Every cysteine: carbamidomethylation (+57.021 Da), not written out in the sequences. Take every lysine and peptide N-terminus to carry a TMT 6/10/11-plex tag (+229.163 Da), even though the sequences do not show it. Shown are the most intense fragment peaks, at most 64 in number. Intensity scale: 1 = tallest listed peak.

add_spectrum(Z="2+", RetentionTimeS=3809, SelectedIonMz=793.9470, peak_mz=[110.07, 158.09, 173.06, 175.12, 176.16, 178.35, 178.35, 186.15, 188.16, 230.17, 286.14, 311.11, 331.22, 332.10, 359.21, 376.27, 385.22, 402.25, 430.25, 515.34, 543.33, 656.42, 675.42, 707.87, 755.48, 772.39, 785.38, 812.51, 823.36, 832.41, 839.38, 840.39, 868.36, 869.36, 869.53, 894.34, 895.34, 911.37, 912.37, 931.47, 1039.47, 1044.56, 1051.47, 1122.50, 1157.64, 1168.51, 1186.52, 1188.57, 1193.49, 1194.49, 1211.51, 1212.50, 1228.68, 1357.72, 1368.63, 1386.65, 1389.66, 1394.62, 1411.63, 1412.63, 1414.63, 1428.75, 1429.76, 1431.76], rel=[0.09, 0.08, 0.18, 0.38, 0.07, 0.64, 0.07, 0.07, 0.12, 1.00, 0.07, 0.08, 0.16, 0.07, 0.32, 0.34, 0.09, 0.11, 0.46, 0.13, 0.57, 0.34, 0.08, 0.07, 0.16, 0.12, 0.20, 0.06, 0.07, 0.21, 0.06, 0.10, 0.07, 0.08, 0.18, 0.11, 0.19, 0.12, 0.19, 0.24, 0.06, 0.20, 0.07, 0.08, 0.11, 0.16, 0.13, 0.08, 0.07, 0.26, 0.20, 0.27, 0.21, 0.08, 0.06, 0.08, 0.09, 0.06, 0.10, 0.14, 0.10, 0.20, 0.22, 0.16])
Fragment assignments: y1 +R at 175.12; y8 at 832.41; y9 +V at 931.47; y10 +I at 1044.56; y11 +L at 1157.64; y12 +A at 1228.68; b1 +E at 359.21; b2 +A at 430.25; b3 +L at 543.33; b4 +I at 656.42; b5 +V at 755.48; b6 +G at 812.51; b7 +G at 869.53; y1-NH3 at 158.09; y3-NH3 at 385.22; a1 at 331.22; a2 at 402.25; a3 at 515.34; int GCN at 332.10; tag ion at 230.17
Peptide candidates:
- EALIVGGVGCNLR: 99%
Chemical formula: C65[13C]4H120N19[15N]O20S
Precursor error: -1.2 ppm
Bond coverage: 8 of 12
Protein match: tRNA N6-adenosine threonylcarbamoyltransferase (Osgep, Q8BWU5)
Protein positions: 256-268
Organism: Mus musculus
Precursor neutral mass: 1585.879 Da
Order not shown by the fragments: V8-L12

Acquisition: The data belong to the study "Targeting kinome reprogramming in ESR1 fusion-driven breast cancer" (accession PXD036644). The study's record names Homo sapiens and Mus musculus. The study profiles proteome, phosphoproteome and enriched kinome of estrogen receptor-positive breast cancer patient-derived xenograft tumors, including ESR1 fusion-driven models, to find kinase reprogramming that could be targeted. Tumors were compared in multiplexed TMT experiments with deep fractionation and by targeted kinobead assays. The proteins were cleaved with trypsin. Instrument = LTQ Orbitrap; fragmentation = HCD.